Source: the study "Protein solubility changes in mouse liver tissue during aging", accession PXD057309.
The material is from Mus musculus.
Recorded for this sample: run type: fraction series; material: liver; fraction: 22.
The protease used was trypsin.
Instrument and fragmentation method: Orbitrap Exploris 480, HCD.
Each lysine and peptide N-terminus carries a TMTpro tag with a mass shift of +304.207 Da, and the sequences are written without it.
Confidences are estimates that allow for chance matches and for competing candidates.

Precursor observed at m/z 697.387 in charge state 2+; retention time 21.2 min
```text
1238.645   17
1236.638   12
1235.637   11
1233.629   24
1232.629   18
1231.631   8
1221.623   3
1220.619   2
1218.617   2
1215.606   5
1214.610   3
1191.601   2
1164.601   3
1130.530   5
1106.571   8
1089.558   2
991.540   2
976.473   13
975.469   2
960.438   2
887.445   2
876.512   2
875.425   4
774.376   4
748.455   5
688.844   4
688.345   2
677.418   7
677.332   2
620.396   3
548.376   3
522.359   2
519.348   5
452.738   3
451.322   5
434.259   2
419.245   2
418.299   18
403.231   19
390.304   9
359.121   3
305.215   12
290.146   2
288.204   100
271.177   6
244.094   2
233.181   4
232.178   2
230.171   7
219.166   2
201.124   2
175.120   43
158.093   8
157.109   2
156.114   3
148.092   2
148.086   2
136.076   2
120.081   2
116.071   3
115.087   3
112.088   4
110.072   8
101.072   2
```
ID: ITTGAQDDLR, firm
Modifications: only the fixed ones
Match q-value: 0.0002
Measured neutral mass: 1392.759 Da
Order not shown by the fragments: none
Marked peaks: y1 at 175.120, y2 at 288.204, y3 at 403.231, y7 at 774.376, y8 at 875.425, y9 at 976.473, b1 at 418.299, b2 at 519.348, b3 at 620.396, b4 at 677.418, b5 at 748.455, b6 at 876.512, b7 at 991.540, b8 at 1106.571, y1-H2O at 157.109, y1-NH3 at 158.093, y2-NH3 at 271.177, a1 at 390.304, int(QD) at 244.094, int(QDD) at 359.121, imm(Q) at 101.072, imm(R-NH3) at 112.088, tag ion at 305.215